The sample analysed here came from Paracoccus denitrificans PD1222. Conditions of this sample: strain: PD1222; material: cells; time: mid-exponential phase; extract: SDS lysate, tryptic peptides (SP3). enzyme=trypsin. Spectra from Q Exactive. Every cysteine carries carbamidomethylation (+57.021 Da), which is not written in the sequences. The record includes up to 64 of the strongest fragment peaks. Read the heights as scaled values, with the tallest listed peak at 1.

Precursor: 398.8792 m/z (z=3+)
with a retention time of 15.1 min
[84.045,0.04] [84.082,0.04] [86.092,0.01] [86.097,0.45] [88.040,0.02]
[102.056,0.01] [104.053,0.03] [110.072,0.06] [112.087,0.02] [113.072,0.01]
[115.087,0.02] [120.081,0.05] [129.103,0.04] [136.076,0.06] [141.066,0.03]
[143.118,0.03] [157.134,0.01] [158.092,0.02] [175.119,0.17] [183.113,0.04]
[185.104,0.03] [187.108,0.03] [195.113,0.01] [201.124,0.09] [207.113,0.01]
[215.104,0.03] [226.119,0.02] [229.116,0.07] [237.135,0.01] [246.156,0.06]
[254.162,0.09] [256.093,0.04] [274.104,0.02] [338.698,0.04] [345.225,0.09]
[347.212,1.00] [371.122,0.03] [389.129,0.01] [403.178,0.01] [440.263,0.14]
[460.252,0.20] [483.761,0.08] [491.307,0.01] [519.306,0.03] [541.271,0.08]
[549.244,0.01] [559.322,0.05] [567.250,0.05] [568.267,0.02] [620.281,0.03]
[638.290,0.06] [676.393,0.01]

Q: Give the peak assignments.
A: imm L/I at 86.097 | imm D at 88.040 | imm R-NH3 at 112.087 | y1-NH3 at 158.092 | y1 at 175.119 | int(PP) at 195.113 | a2 at 201.124 | b2 at 229.116 | y2 at 246.156 | int(PR) at 254.162 | int(DGT-H2O) at 256.093 | int(DGT) at 274.104 | y6-NH3(2+) at 338.698 | y6(2+) at 347.212 | int(DGTD) at 389.129 | y4 at 440.263 | y9(2+) at 483.761 | int(PRPPA) at 519.306 | y10(2+) at 541.271 | y6-NH3 at 676.393

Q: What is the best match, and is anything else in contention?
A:
#1 LDGTDPRPPAR (almost certain)

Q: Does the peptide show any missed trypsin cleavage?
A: No missed sites.

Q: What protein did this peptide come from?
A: 5-bromo-4-chloroindolyl phosphate hydrolysis protein (Pden_0535, A1AZF3), residues 15 to 25.